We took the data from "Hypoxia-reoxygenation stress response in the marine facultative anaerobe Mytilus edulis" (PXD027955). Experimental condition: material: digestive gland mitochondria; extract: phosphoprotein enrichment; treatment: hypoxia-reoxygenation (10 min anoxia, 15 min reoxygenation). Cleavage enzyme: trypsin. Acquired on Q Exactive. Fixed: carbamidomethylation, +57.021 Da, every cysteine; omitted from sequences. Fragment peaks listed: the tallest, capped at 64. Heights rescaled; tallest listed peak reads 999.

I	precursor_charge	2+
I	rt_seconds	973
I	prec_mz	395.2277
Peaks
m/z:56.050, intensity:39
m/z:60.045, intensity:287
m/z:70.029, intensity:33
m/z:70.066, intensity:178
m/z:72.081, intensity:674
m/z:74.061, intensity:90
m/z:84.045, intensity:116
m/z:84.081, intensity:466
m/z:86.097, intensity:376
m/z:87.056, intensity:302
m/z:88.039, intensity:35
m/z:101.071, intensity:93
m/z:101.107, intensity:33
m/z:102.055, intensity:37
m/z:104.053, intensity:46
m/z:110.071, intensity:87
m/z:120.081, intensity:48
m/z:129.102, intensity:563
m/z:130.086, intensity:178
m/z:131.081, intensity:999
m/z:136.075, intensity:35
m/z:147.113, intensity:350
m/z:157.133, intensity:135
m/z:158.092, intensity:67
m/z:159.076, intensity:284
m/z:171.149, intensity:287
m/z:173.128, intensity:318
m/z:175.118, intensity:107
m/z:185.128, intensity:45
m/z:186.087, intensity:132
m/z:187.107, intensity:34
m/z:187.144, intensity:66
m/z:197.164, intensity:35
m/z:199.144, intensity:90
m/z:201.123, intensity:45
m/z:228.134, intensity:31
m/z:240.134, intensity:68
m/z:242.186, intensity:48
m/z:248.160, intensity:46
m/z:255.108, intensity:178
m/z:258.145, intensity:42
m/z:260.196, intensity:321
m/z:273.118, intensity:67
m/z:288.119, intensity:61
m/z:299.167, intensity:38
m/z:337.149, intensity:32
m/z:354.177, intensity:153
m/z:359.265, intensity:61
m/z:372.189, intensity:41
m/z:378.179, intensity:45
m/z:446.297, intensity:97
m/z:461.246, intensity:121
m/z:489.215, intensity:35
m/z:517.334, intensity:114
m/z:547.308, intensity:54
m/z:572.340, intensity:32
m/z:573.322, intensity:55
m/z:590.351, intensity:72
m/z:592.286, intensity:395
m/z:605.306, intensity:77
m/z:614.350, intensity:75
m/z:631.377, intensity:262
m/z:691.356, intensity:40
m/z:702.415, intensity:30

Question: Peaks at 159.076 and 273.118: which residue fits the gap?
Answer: The distance between the peaks is 114.042, which fits the residue mass of asparagine (N), 114.043.

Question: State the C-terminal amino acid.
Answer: Lysine, K.

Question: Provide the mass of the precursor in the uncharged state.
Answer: 788.441 Da [(m/z − 1.00728) × 2].

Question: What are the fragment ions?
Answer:
147.113 y1 +K
260.196 y2 +L
359.265 y3 +V
446.297 y4 +S
517.334 y5 +A
631.377 y6 +N
702.415 y7 +A
159.076 b2 +SA
273.118 b3 +N
129.102 y1-18
130.086 y1-17
242.186 y2-18
614.350 y6-17
255.108 b3-18
60.045 a1
131.081 a2
158.092 int. AN-28
186.087 int. AN
187.107 int. SV
240.134 int. ASV-18
258.145 int. ASV
372.189 int. NASV
72.081 imm V
84.081 imm K-17
86.097 imm L/I
87.056 imm N
101.107 imm K

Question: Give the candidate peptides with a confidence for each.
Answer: SANASVLK [0.99]

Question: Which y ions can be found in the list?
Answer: y1, y2, y3, y4, y5, y6 and y7.

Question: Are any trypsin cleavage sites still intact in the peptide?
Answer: No missed sites.

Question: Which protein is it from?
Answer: Rho GTPase-activating protein 1,Rho GTPase-activating protein 68F,Rho GTPase-activating protein 8 (MEDL_4475, A0A8S3PZ14), residues 162 to 169.